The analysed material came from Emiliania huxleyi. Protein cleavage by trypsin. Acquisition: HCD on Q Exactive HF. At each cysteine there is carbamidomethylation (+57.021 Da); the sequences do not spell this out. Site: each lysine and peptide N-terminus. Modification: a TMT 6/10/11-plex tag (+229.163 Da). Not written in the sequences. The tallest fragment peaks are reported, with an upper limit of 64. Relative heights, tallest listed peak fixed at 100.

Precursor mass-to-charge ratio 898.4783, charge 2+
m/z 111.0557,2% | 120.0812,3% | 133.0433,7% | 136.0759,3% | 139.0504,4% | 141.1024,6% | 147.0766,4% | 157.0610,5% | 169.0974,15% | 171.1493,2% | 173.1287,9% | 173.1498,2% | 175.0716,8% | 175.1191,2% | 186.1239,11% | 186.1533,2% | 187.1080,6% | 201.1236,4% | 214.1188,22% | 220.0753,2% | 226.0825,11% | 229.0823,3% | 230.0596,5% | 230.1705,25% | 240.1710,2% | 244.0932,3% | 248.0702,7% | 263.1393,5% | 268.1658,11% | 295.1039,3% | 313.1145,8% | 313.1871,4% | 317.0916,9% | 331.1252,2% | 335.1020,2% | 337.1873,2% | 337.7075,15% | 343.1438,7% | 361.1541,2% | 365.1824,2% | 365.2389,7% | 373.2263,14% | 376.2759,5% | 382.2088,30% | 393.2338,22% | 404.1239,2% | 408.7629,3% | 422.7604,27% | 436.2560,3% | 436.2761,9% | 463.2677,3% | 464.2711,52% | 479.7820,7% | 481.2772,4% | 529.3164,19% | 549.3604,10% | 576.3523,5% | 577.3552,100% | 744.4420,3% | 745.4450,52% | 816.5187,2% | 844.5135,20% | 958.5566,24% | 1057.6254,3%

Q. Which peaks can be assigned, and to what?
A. b1 +Y (393.2338), b2 +A (464.2711), b3 +I (577.3552), b5 +PA (745.4450), b6 +V (844.5135), b7 +N (958.5566), b8 +V (1057.6254), y2-18 (201.1236), a1 (365.2389), a2 (436.2761), a3 (549.3604), a6 (816.5187), internal PA-28 (141.1024), internal SS-28 (147.0766), internal SS-18 (157.0610), internal PA (169.0974), internal SS (175.0716), internal VN-28 (186.1239), internal VS (187.1080), internal VN (214.1188), internal SC-28 (220.0753), internal SC-18 (230.0596), internal SC (248.0702), internal PAV (268.1658), internal VNV (313.1871), internal SSC-18 (317.0916), internal SSC (335.1020), internal CSI-18 (343.1438), internal CSI (361.1541), internal PAVN (382.2088), internal PAVNV (481.2772), imm C(cam) (133.0433), imm Y (136.0759), intact tag (230.1705)

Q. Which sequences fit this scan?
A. YAIPAVNVVSSCSIS (99%)

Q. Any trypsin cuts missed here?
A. None were missed.